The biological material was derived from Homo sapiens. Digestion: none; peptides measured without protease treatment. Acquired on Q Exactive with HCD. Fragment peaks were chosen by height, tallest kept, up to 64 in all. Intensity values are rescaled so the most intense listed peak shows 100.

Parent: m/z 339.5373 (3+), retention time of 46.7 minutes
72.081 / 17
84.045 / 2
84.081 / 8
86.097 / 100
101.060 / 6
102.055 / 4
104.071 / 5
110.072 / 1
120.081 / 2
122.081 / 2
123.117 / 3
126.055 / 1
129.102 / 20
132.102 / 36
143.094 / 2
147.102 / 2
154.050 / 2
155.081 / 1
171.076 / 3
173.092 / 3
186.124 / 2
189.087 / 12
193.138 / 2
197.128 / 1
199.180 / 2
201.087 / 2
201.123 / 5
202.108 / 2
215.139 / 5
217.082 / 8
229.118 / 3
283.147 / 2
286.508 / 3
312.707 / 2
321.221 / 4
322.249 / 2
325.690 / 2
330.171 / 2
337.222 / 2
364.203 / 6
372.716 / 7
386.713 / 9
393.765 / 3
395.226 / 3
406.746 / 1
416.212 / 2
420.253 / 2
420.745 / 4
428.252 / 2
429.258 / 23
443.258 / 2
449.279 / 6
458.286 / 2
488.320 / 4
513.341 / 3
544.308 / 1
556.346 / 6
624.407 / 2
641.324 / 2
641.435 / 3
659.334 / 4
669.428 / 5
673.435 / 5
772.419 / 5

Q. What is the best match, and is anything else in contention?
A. SEKAKDLIL
Confidence in the match: near certain
Other candidates: n/a

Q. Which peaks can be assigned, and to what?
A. imm. E-H2O (84.045), imm. K-NH3 (84.081), imm. L/I (86.097), imm. E (102.055), y1+ (132.102), b3++ (173.092), a2+ (189.087), int DL-CO (201.123), b2+ (217.082), int DL (229.118), b6++ (330.171), b7++ (386.713), b4+ (416.212), int AKDL (428.252), b8++ (443.258), b5+ (544.308), b6-H2O+ (641.324), b6+ (659.334), b7+ (772.419)